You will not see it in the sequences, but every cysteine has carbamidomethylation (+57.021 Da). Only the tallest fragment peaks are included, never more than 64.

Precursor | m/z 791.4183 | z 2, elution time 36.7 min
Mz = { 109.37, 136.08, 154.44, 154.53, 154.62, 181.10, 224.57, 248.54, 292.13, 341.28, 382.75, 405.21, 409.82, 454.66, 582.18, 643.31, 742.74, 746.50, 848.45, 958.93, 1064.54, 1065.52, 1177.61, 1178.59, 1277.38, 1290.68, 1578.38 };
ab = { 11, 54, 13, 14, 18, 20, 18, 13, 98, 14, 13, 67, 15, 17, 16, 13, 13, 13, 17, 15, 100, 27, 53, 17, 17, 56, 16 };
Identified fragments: y9 (1064.54), b2 (292.13), b3 (405.21), y11 (1290.68), Y immonium (136.08), y10 (1177.61), y7 (848.45)
Best hit: YQLISESQTPIFR
Confidence: 90%
Formula: C72H112N18O22
Theoretical neutral mass: 1580.8199 Da
Precursor error: +1.4 ppm
Backbone bonds with an ion: 4 of 12
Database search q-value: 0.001
Source protein: Uncharacterized protein (ANN_07292, A0ABQ8TGG6)
Location: 65-77
Protein's organism: Periplaneta americana

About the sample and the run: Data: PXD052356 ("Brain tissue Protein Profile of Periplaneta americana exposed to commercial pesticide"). The sample was prepared from Periplaneta americana. The sample: material: brain tissue; treatment: commercial pesticide (Laxman Rekha). The peptides come from proteins digested with trypsin. Fragmentation by HCD; spectra measured on Q Exactive.